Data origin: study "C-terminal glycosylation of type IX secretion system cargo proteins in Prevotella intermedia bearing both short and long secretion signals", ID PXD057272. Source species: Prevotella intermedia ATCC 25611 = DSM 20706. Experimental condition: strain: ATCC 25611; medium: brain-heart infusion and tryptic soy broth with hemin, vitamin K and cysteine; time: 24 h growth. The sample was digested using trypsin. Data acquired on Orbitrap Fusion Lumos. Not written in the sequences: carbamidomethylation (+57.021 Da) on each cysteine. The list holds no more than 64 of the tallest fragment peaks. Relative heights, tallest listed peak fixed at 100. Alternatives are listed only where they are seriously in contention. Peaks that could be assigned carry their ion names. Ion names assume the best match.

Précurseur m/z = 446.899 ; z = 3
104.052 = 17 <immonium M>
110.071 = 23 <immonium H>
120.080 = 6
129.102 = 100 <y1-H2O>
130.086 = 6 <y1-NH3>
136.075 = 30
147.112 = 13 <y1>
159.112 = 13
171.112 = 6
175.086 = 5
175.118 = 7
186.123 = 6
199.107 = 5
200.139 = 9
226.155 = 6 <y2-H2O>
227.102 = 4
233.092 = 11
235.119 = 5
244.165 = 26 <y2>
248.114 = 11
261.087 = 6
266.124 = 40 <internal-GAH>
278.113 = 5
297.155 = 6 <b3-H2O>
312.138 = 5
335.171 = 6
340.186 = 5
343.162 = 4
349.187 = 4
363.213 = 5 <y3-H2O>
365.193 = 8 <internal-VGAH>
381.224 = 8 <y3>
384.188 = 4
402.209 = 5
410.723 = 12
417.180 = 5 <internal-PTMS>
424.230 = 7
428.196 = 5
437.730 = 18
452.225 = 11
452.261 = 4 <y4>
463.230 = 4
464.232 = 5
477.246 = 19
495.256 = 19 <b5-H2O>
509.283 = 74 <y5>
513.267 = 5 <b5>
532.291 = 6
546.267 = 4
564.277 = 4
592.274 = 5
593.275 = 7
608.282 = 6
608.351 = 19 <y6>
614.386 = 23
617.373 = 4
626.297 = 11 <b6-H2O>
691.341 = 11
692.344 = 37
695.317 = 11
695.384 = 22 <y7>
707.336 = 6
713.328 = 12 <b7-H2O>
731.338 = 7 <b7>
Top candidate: EGKPTMSVGAHPK
Reliability: firm, 99%
Explained intensity: 54% | Bond coverage: 8 of 12 | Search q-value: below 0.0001 | Organism: Prevotella intermedia | Observed mass: 1337.675 Da | Residues whose order the peaks leave open: E1-T5